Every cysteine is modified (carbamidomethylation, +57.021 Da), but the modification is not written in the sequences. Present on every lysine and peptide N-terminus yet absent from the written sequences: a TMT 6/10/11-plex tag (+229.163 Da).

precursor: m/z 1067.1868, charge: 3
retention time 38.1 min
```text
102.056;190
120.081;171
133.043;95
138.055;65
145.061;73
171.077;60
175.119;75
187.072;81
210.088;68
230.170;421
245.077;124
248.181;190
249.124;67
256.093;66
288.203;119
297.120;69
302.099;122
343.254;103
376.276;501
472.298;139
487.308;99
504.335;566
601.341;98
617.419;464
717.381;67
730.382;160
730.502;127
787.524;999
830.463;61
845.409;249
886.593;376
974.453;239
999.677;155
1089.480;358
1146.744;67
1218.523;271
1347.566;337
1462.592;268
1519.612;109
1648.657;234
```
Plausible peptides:
* LEEEDEDEEDGESGCTFLVGLIQK [0.99]
Modifications: only the fixed ones; Formula: C130[13C]8H217N29[15N]2O53S; Theoretical neutral mass: 3198.5168 Da; Precursor error: +6.8 ppm; Bonds covered: 20 of 23; Protein: Calpain-2 catalytic subunit (CAPN2, P17655); Protein positions: 391-414; Taxon: Homo sapiens; Order taken from the database: S13-T16
Ions assigned:
mz,ion
102.06,imm. E
120.08,imm. F
133.04,imm. C(cam)
145.06,int. SG
187.07,int. GE
230.17,intact tag
245.08,int. ED
249.12,int. TF
302.10,int. EDG
343.25,b1
376.28,y1
472.30,b2
487.31,y2-NH3
504.34,y2
601.34,b3
617.42,y3
730.38,b4
730.50,y4
787.52,y5
845.41,b5
886.59,y6
974.45,b6
999.68,y7
1089.48,b7
1146.74,y8
1218.52,b8
1347.57,b9
1462.59,b10
1519.61,b11
1648.66,b12

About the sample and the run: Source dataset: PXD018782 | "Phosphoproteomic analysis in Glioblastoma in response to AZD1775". The sample is from Homo sapiens. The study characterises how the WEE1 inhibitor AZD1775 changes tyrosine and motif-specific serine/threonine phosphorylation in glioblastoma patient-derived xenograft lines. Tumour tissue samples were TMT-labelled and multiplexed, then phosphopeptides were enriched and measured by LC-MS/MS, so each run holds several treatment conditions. Proteins were proteolysed with trypsin. The fragmentation method was HCD.